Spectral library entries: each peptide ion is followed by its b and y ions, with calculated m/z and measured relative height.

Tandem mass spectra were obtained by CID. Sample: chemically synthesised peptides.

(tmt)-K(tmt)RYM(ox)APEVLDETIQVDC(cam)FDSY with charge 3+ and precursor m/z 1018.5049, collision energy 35
527.318 21 b4++
531.209 32 y4+
562.836 32 b5++
587.428 21 b1+
675.884 170 b7++
691.239 74 y5+
725.418 159 b8++
743.529 21 b2+
781.960 149 b9++
806.266 85 y6+
839.474 659 b10++
903.995 340 b11++
905.335 149 y7+
906.593 43 b3+
954.519 393 b12++
1033.393 74 y8+
1053.628 21 b4+
1075.090 999 b14++
1124.665 914 b5+
1146.477 43 y9+
1182.138 669 b16++
1221.718 21 b6+
1247.525 32 y10+
1262.153 43 b17++
1335.687 117 b18++
1350.760 11 b7+
1376.568 53 y11+
1393.201 128 b19++
1436.717 21 b20++
1449.829 43 b8+
1491.594 11 y12+
1604.678 11 y13+

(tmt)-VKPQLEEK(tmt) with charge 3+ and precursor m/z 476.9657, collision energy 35
229.170 20 b2++
253.163 20 y2++
317.684 20 y3++
329.239 10 b1+
341.726 50 b4++
374.226 60 y4++
376.276 160 y1+
398.268 370 b5++
438.255 60 y5++
457.334 589 b2+
462.789 340 b6++
486.782 999 y6++
505.318 210 y2+
527.311 100 b7++
550.829 10 y7++
554.386 10 b3+
634.361 210 y3+
682.445 30 b4+
747.445 100 y4+
795.529 30 b5+

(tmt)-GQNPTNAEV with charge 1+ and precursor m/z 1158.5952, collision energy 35
415.250 80 b2+
529.293 460 b3+
626.346 40 b4+
630.309 50 y6+
727.394 150 b5+
744.352 40 y7+
841.437 579 b6+
912.474 629 b7+
1041.516 999 b8+

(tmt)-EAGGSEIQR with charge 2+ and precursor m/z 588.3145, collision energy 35
175.119 100 y1+
303.178 30 y2+
345.182 20 y6++
359.213 330 b1+
373.693 40 y7++
416.262 490 y3+
430.250 140 b2+
487.271 100 b3+
544.293 160 b4+
545.304 60 y4+
631.325 160 b5+
632.336 60 y5+
689.358 60 y6+
746.379 260 y7+
760.367 999 b6+
817.416 509 y8+
873.452 410 b7+
1001.510 330 b8+